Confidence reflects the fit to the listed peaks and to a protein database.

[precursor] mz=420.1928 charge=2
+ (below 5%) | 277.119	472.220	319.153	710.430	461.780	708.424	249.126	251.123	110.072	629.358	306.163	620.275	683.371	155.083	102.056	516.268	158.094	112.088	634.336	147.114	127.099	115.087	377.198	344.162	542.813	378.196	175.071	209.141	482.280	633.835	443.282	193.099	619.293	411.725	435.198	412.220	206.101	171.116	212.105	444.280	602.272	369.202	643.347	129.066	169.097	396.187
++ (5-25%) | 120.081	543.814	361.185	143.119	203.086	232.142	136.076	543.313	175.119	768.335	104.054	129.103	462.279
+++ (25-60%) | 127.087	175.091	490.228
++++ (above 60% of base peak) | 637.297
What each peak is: 175.12 y1+; 232.14 y2+; 361.19 y3+; 490.23 y4+; 637.30 y5+; 319.15 y5++; 768.34 y6+; 203.09 b2+; 158.09 y1-NH3+; 344.16 y3-NH3+; 472.22 y4-H2O+; 619.29 y5-H2O+; 620.28 y5-NH3+; 175.09 a2+; 249.13 internal FE-CO; 277.12 internal FE; 102.06 imm. E; 104.05 imm. M; 112.09 imm. R-NH3; 120.08 imm. F
Interpretation: AMFEEGR 0.99
Modified residues: none
Chemical formula: C35H54N10O12S
Calculated mass: 838.3643 Da
Error: +8.0 ppm
Matched intensity: 61%
Protein: Aminotransferase (DEACI_0575, A0A8S0WNT7)
Species: Acididesulfobacillus acetoxydans
Measured neutral mass: 838.371 Da

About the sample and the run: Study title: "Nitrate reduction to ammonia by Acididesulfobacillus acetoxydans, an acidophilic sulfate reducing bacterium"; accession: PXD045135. Sample source (organism): Acididesulfobacillus acetoxydans. The protease used was trypsin. Acquired on Orbitrap Exploris 480 with HCD.